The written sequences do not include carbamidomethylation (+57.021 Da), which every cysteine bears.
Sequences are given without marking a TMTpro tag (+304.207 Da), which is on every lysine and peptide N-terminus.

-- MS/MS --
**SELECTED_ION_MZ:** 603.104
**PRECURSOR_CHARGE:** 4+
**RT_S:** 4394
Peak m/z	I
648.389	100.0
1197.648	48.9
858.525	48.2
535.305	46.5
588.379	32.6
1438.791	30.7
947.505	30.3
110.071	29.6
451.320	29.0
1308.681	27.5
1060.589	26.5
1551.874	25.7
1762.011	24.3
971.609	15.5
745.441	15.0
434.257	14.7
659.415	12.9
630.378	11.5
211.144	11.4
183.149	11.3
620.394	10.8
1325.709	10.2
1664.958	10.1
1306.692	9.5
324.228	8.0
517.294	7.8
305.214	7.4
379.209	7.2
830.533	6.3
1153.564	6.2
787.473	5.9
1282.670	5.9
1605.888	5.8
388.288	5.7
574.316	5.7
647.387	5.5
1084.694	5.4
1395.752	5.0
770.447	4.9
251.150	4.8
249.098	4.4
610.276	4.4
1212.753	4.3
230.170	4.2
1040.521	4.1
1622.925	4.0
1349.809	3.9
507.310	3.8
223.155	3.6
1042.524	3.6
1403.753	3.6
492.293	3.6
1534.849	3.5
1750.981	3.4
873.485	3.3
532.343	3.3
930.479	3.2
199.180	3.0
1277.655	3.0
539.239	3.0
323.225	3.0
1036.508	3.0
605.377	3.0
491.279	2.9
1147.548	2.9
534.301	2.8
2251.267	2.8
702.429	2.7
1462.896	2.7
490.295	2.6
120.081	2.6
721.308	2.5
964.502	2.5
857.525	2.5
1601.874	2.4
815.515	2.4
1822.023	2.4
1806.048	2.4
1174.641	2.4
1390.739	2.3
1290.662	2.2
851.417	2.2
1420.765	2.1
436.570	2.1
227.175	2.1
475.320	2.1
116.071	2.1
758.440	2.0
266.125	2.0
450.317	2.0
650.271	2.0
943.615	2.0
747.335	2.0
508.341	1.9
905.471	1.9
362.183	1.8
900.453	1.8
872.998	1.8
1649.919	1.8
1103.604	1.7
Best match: ETLPLLLQHLCQAHK
Confidence: 99%
Lower-ranked matches: none close
Elemental formula: C96[13C]14H183N25[15N]4O28S
Theoretical neutral mass: 2408.3859 Da
Matched intensity: 83%
Backbone bonds with an ion: 14 of 14
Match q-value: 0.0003
Residues whose order the peaks leave open: none
Fragment assignments:
immonium H	110.071
int. LP-CO	183.149
int. LL-CO	199.180
int. LP	211.144
int. HL-CO	223.155
int. LL	227.175
int. HL	251.150
int. QH	266.125
intact tag	305.214
int. LPL	324.228
int. LQH	379.209
b1	434.257
y1	451.320
int. LLQH	492.293
a2	507.310
b2-H2O	517.294
b2	535.305
int. QHLC	539.239
y2	588.379
a3	620.394
b3-H2O	630.378
b3	648.389
y3	659.415
int. PLLLQH	702.429
b4	745.441
y4-NH3	770.447
y4	787.473
a5	830.533
b5	858.525
y12-NH3 2+	872.998
y5-NH3	930.479
a6	943.615
y5	947.505
b6	971.609
y6	1060.589
b7	1084.694
y7	1197.648
b8	1212.753
y8-NH3	1308.681
y8	1325.709
b9	1349.809
y9	1438.791
b10	1462.896
y10-NH3	1534.849
y10	1551.874
b11-NH3	1605.888
b11	1622.925
y11	1664.958
b12	1750.981
y12	1762.011
b13	1822.023

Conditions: Material from Rattus norvegicus was analysed. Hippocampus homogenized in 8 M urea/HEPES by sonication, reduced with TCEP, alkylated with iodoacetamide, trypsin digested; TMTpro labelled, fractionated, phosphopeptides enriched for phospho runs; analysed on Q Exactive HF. Experimental condition: material: hippocampus; time: young adult (8 weeks old at start); tmt mix: ethanol gavage and water gavage rats; fraction: 19. The proteins underwent trypsin digestion. Instrument of acquisition: Q Exactive HF.